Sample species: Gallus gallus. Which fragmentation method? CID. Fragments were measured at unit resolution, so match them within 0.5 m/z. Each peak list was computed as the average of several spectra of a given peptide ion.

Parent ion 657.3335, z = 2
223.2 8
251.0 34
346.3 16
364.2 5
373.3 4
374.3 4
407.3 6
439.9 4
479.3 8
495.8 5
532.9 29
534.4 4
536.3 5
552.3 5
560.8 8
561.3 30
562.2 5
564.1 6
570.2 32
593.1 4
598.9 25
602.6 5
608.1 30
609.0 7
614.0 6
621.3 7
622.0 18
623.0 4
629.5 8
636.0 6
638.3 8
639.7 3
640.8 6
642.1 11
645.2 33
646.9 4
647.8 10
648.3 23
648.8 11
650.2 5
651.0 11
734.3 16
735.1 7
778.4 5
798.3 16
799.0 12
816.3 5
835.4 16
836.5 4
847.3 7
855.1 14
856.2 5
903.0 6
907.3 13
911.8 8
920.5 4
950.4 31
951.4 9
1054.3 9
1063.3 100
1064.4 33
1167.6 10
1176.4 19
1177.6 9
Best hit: HLTHSDSYVVR
ID confidence: very likely
Lower-ranked matches: n/a
PTMs: none
Elemental formula: C57H88N18O18
Backbone bonds with an ion: 6 of 10
Order not shown by the fragments: T3-D6
Fragment annotation: 373.3 (y3), 536.3 (y4), 1063.3 (y9), 1176.4 (y10), 251.0 (b2), 346.3 (b6^2+), 570.2 (b10^2+), 223.2 (a2), 648.3 (parent-H2O^2+), 1064.4 (y9 M+1), 1177.6 (y10 M+1)